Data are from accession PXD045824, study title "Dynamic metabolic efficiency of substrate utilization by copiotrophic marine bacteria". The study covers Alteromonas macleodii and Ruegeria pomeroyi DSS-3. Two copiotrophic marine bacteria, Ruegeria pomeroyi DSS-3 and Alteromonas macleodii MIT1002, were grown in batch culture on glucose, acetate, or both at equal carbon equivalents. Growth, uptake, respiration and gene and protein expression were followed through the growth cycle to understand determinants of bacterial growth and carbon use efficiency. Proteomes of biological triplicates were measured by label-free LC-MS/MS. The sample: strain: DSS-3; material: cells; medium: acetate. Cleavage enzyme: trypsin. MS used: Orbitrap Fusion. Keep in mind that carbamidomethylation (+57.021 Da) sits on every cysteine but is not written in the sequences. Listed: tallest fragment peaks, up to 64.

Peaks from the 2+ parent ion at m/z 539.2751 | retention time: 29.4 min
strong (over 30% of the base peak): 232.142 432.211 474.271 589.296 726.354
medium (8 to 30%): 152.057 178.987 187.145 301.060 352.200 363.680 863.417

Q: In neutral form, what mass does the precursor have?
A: From (m/z − 1.00728) × 2 we get 1076.536 Da.

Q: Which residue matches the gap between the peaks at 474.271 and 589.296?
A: The match is aspartate (D): gap 115.025, residue mass 115.027.

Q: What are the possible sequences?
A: TLHHDIEGR
Conf.: 99%

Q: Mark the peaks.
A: 726.35 is y6, 432.21 is y7^2+, 589.30 is y5, 232.14 is y2, 474.27 is y4, 363.68 is y6^2+, 187.15 is a2, 863.42 is y7, 352.20 is b3

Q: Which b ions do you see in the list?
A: b3.

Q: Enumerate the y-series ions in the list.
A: y2, y4, y5, y6 and y7.

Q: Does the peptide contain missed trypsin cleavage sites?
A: None were missed.

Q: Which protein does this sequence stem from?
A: Small ribosomal subunit protein uS5 (rpsE, Q5LW41, Ruegeria pomeroyi), residues 91 to 99.